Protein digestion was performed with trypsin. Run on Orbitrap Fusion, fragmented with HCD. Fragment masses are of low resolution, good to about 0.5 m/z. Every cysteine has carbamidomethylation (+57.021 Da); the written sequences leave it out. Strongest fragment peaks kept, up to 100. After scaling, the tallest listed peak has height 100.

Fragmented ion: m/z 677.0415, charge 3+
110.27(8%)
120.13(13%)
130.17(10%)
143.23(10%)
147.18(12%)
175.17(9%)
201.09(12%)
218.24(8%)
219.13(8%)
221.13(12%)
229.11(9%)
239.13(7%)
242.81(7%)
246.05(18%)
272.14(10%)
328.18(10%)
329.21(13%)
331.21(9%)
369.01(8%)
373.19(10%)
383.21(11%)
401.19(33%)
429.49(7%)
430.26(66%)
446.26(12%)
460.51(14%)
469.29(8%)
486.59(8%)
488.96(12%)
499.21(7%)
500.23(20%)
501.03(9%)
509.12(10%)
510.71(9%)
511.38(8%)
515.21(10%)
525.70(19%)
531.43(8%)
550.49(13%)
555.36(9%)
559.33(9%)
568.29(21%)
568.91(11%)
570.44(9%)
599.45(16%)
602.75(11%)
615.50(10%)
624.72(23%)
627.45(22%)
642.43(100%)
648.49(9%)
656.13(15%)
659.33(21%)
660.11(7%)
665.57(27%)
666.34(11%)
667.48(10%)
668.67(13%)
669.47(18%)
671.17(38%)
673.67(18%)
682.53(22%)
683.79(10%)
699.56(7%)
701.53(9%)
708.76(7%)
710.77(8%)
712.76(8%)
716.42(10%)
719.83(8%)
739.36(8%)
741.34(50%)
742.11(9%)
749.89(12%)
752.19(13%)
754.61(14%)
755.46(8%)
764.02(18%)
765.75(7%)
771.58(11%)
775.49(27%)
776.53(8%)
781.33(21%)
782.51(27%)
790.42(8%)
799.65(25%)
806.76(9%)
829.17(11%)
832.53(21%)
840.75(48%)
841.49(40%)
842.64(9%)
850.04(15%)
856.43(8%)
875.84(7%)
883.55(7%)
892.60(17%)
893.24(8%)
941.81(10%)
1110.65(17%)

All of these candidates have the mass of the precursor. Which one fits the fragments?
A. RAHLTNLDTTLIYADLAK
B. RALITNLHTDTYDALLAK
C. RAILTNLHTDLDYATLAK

Candidate C.

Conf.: secure, 99%
Explained peaks: 147.18 is y1+ | 218.24 is y2+ | 331.21 is y3+ | 781.33 is y7+ | 1110.65 is y10+ | 555.36 is b5+ | 669.47 is b6+ | 782.51 is b7+ | 460.51 is b8++ | 510.71 is b9++ | 568.29 is b10++ | 682.53 is b12++ | 764.02 is b13++ | 799.65 is b14++ | 850.04 is b15++ | 201.09 is y2-NH3+ | 790.42 is b14-H2O++ | 624.72 is y11++ or b11++ | 671.17 is parent-H2O+++